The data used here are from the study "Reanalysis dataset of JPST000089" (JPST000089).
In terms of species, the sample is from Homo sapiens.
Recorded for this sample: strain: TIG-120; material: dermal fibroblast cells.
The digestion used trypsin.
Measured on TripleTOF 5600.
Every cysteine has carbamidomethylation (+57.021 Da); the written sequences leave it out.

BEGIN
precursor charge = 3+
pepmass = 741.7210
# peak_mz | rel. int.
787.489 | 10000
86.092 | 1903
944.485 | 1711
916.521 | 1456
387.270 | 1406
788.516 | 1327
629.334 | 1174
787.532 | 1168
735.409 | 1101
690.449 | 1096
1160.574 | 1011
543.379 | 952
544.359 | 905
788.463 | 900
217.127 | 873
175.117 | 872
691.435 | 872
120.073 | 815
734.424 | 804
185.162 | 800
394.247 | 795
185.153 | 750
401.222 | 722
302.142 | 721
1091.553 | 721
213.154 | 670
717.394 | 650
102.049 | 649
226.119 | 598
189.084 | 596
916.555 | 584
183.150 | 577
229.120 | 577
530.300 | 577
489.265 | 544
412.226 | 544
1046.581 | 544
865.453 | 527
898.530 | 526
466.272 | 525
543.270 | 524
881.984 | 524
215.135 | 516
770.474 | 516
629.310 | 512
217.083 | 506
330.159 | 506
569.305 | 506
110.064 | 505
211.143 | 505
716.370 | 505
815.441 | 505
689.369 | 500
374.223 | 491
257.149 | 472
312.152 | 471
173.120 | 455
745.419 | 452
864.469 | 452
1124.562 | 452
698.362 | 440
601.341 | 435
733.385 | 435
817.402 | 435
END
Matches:
1. APSPLYSVEFSEEPFGVIVR: 0.99
Chemical formula: C104H155N23O31 | Theoretical neutral mass: 2222.1259 Da | From protein: Lysosomal alpha-glucosidase (GAA, P10253) | Position in protein: 204-223 | Taxon: Homo sapiens | Observed mass: 2222.141 Da | Order taken from the database: A1-L5, S11-E12, F15-V17, I18-V19
Interpreted peaks: y1 175.117, y3 387.270, y6 690.449, y7 787.489, y7²⁺ 394.247, y8 916.521, b5 466.272, b6 629.334, b7 716.370, b8 815.441, b9 944.485, b10 1091.553, y7-NH3 770.474, y8-H2O 898.530, b7-H2O 698.362, b11-H2O 1160.574, a6 601.341, internal PFGV 401.222